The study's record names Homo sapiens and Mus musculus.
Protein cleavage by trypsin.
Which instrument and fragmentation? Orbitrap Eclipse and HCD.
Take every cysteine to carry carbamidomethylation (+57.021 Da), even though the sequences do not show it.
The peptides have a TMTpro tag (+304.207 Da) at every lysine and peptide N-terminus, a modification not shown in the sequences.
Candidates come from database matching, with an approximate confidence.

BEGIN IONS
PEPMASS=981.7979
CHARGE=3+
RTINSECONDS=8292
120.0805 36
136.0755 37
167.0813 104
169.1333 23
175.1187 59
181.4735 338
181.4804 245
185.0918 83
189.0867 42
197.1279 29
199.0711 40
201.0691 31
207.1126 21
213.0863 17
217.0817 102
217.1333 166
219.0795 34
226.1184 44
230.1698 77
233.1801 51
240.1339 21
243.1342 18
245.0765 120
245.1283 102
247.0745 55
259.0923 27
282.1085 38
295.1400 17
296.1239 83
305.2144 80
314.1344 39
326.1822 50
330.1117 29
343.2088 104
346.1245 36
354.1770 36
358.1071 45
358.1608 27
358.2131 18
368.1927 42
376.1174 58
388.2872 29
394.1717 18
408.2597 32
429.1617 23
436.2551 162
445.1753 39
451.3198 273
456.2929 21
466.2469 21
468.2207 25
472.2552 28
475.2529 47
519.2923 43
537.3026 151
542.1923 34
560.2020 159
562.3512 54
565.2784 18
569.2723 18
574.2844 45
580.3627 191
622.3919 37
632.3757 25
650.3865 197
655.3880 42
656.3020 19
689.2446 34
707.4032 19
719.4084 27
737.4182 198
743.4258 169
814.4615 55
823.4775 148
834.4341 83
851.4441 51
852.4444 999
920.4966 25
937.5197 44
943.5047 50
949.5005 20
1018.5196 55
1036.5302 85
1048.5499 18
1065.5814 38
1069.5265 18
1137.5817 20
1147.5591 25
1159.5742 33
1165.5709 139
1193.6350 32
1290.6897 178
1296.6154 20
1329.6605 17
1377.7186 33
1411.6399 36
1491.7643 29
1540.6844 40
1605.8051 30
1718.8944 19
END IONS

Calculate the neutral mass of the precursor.
The calculation (m/z − 1.00728) × 3 returns 2942.372 Da.

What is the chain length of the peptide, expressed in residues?
20 residues long.

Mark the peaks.
y1 (451.3198), y2 (580.3627), y3 (743.4258), y4 (814.4615), y5 (943.5047), y5²⁺ (472.2552), y7 (1159.5742), b1 (436.2551), b2 (537.3026), b3 (650.3865), b4 (737.4182), b5 (852.4444), b6 (949.5005), b7 (1036.5302), b8 (1165.5709), b9 (1296.6154), b10 (1411.6399), b11 (1540.6844), y2-H2O (562.3512), b2-H2O (519.2923), b3-H2O (632.3757), b4-H2O (719.4084), b5-H2O (834.4341), b7-H2O (1018.5196), b8-H2O (1147.5591), a1 (408.2597), a3 (622.3919), a8 (1137.5817), int(PS-H2O) (167.0813), int(PS) (185.0918), int(SE-CO) (189.0867), int(SE-H2O) (199.0711), int(MS-H2O) (201.0691), int(DP) (213.0863), int(SE) (217.0817), int(MS) (219.0795), int(EL) (243.1342), int(DE) (245.0765), int(MD) (247.0745), int(EE) (259.0923), int(PSE-H2O) (296.1239), int(PSE) (314.1344), int(SEE) (346.1245), int(EMD-H2O) (358.1071), int(DEL) (358.1608), int(EMD) (376.1174), int(DPSE) (429.1617), int(PSEM) (445.1753), int(PSEMD) (560.2020), int(PSEMDE) (689.2446), imm. Y (136.0755), cleaved tag (305.2144)

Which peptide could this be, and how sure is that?
  MTLSDPSEMDELMSEEAYEK (prob. 0.99)

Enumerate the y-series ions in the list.
y1, y2, y3, y4, y5 and y7.

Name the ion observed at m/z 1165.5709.
For m/z 1165.5709, the assignment is b8: the first 8 residues (MTLSDPSE), charge 1+.

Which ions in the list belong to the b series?
b1, b2, b3, b4, b5, b6, b7, b8, b9, b10 and b11.